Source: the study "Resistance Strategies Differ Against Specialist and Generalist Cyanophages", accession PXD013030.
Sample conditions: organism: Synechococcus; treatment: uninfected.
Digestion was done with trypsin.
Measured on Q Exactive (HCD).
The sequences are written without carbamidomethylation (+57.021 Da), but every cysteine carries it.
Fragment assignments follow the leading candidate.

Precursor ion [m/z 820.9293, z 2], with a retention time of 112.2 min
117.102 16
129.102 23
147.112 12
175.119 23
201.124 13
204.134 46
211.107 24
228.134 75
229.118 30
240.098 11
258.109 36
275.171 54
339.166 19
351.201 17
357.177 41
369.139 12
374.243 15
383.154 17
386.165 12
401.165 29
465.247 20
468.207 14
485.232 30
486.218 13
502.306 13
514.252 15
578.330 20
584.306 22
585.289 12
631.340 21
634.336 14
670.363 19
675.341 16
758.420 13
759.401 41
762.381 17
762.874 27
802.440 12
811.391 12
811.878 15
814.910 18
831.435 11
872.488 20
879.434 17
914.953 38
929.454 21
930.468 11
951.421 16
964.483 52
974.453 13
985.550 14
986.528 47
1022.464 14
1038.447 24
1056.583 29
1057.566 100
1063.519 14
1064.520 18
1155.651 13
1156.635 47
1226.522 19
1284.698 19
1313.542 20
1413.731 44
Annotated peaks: 129.102 is y1-H2O | 147.112 is y1 | 204.134 is y2 | 211.107 is b2-NH3 | 228.134 is b2 | 240.098 is int QE-H2O | 258.109 is int QE | 275.171 is y3 | 339.166 is b3-H2O | 357.177 is b3 | 374.243 is y4 | 386.165 is int QEQ | 468.207 is b4-NH3 | 485.232 is b4 | 502.306 is y5 | 584.306 is b5 | 631.340 is y6 | 634.336 is y12-NH3²⁺ | 759.401 is y7 | 762.381 is y14-H2O²⁺ | 762.874 is y14-NH3²⁺ | 872.488 is y8 | 986.528 is y9 | 1057.566 is y10 | 1156.635 is y11 | 1284.698 is y12 | 1413.731 is y13
Peptide matches:
* VQEQVANIQQ[Deamidated]QVAGK - 85%
* VQEQVANIQQQ[Deamidated]VAGK - 10%
The peaks do not settle the modification site.
Mods: deamidation on Q10 | Formula: C69H117N21O25 | Monoisotopic mass: 1639.8529 Da | Matched intensity: 55% | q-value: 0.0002 | Residues whose order the peaks leave open: V1-Q2